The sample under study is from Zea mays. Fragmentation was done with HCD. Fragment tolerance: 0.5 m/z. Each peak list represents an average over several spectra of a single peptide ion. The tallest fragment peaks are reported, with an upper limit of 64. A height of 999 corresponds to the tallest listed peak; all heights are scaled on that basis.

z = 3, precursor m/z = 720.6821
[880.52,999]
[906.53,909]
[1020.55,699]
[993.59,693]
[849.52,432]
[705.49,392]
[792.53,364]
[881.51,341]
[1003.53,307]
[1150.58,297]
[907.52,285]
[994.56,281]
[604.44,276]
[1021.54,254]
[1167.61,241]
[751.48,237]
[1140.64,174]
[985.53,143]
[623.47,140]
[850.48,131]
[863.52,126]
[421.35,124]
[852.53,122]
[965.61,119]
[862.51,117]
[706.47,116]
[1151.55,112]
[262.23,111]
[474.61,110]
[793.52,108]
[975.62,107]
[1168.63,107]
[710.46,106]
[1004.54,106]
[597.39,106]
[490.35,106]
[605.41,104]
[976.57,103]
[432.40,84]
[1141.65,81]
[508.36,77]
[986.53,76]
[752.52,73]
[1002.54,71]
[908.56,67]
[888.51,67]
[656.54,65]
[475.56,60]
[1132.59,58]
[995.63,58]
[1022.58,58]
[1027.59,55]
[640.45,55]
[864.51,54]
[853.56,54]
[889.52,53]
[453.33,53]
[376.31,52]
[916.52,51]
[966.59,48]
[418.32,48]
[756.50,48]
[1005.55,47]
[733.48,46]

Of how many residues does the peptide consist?
20 residues in total.

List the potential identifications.
GLLHSDQELFNGGSTDNTVR, probability 99%

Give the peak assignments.
880.52 (b8), 906.53 (y9), 1020.55 (y10), 993.59 (b9 or b19++), 849.52 (y8), 705.49 (y6), 792.53 (y7), 881.51 (b8 13C), 1003.53 (y10-NH3), 1150.58 (y11-NH3), 907.52 (y9 13C), 604.44 (y5), 1021.54 (y10 13C), 1167.61 (y11), 751.48 (b7), 1140.64 (b10), 623.47 (b6), 850.48 (y8 13C), 863.52 (b8-NH3), 421.35 (b4), 852.53 (a8), 965.61 (a9), 862.51 (b8-H2O), 706.47 (y6 13C), 1151.55 (y11-NH3 13C), 793.52 (y7 13C), 975.62 (b9-H2O), 1168.63 (y11 13C), 1004.54 (y10-NH3 13C), 490.35 (b5-H2O), 1141.65 (b10 13C), 508.36 (b5), 752.52 (b7 13C), 1002.54 (y10-H2O), 888.51 (y9-H2O), 656.54 (b12++), 864.51 (b8-NH3 13C), 376.31 (b7++), 733.48 (b7-H2O)